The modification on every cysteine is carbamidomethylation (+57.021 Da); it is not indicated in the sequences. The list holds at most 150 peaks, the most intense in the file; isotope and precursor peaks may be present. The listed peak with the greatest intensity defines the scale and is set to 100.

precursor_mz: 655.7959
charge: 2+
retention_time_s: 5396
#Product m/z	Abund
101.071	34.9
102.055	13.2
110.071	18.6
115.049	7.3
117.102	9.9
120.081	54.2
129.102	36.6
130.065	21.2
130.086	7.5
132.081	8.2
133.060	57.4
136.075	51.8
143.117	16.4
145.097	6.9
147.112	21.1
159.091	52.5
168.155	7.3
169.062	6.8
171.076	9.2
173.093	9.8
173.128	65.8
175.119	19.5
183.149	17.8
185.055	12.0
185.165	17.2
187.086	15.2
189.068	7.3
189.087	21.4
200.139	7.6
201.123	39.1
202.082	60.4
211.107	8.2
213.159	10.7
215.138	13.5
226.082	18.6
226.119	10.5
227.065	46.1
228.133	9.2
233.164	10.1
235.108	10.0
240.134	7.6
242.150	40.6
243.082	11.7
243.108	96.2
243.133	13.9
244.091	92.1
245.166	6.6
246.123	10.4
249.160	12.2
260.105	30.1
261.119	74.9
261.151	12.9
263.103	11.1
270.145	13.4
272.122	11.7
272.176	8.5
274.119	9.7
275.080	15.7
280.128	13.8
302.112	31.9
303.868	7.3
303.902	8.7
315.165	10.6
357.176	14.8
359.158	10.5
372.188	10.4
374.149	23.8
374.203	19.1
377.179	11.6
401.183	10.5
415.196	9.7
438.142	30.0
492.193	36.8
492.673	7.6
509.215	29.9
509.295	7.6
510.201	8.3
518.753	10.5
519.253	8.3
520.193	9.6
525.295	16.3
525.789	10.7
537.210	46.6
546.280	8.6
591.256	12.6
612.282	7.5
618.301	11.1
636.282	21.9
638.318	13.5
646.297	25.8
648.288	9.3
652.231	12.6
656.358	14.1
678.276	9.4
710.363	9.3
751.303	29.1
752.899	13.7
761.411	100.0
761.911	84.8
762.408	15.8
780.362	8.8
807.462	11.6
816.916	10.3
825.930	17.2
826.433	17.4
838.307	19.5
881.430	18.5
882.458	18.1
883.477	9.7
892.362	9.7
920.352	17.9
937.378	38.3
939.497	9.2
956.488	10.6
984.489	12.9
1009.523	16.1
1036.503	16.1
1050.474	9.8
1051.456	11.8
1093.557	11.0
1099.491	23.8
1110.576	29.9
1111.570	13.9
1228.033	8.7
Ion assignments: y1 +N = 133.06 | y2 +Q = 261.12 | y3 +I = 374.20 | b2 +VC = 260.11 | b3 +N = 374.15 | b4 +Y = 537.21 | b5 +V = 636.28 | b6 +D = 751.30 | b7 +W = 937.38 | b8 +I = 1050.47 | y1-H2O = 115.05 | y2-H2O = 243.11 | y2-NH3 = 244.09 | y3-NH3 = 357.18 | b4-NH3 = 520.19 | b7-NH3 = 920.35 | a4 = 509.22 | internal-NYV = 377.18 | internal-VDW = 401.18 | internal-DWI = 415.20 | internal-CNY = 438.14 | Imm-Q = 101.07 | Imm-Y = 136.08 | Imm-W = 159.09
Best candidate: VCNYVDWIQN, 0.99
Calculated monoisotopic mass: 1309.5761 Da
Mass error: +0.9 ppm
Cleavages seen: 8 of 9
Neutral mass: 1309.577 Da

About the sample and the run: Recorded for this sample: strain: C57BL/6J; material: feces; treatment: 20% casein protein diet. enzyme=trypsin. Acquisition: HCD on Q Exactive HF.